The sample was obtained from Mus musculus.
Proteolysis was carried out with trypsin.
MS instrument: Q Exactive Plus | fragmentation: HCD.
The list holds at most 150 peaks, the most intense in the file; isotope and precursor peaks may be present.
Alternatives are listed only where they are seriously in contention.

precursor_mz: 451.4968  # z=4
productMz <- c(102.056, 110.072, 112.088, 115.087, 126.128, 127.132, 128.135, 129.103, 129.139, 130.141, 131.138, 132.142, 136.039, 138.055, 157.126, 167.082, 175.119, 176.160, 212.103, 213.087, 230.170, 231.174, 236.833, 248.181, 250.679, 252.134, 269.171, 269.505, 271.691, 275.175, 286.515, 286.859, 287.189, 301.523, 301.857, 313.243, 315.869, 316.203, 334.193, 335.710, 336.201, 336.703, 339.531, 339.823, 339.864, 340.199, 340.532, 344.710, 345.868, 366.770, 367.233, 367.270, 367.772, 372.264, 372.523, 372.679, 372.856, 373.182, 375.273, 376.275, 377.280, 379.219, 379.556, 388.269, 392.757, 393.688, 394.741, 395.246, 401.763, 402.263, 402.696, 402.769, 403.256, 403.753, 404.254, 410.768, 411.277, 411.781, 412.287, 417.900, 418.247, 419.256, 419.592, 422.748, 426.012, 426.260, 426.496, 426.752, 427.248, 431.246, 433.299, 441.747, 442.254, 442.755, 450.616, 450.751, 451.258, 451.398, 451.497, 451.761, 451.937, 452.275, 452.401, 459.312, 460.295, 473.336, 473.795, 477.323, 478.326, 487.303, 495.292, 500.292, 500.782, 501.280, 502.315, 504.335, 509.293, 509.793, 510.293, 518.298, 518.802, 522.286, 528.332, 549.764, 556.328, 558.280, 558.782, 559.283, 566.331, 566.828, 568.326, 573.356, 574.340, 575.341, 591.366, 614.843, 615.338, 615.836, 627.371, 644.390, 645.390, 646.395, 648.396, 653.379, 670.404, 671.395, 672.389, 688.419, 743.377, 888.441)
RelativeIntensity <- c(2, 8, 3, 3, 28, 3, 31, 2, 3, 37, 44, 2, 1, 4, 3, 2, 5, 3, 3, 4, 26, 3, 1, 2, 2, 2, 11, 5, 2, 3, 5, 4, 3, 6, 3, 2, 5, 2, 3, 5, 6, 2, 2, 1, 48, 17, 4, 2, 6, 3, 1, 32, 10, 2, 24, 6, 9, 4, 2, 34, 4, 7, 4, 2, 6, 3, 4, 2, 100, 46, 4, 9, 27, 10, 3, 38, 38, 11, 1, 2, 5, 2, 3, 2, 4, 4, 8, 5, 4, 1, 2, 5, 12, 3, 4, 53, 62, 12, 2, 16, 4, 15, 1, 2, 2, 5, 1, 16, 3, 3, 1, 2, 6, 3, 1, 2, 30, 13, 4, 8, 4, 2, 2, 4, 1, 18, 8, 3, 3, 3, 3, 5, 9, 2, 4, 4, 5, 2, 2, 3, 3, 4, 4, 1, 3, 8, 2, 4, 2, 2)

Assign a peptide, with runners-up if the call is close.
* (tmt)-RRPPS(ph)PDPNTK(tmt) (secure, 99%)

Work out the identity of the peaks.
131.138 -> tag reporter | 130.141 -> tag reporter | 376.275 -> y1 | 128.135 -> tag reporter | 509.293 -> b7-H3PO4^2 | 126.128 -> tag reporter | 403.256 -> b5-H3PO4^2 | 230.170 -> cleaved tag | 372.523 -> b7^3 | 558.280 -> b7^2 | 477.323 -> y2 | 509.793 -> b7-H3PO4^2 iso1 | 574.340 -> y3-NH3 | 372.856 -> b7^3 iso1 | 558.782 -> b7^2 iso1 | 671.395 -> y4-NH3 | 336.201 -> y4-NH3^2 | 573.356 -> y3-H2O | 335.710 -> y4-H2O^2 | 441.747 -> y6-H2O^2 | 377.280 -> y1 iso1 | 591.366 -> y3 | 614.843 -> b9-H3PO4^2 | 688.419 -> y4 | 549.764 -> b7-NH3^2 | 510.293 -> b7-H3PO4^2 iso2 | 127.132 -> tag reporter | 478.326 -> y2 iso1 | 559.283 -> b7^2 iso2 | 231.174 -> cleaved tag iso1 | 112.088 -> Imm-R-NH3 | 670.404 -> y4-H2O | 129.139 -> tag reporter | 459.312 -> y2-H2O | 336.703 -> y4-NH3^2 iso1 | 575.341 -> y3-NH3 iso1 | 460.295 -> y2-NH3 | 271.691 -> b2^2 | 132.142 -> tag reporter iso1 | 451.497 -> precursor^4 | 344.710 -> y4^2

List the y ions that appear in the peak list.
y1, y2, y3 and y4.

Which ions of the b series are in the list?
b2 and b7.

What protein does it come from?
Spectrin beta chain, non-erythrocytic 1 (Sptbn1, Q62261), residues 2098 to 2108.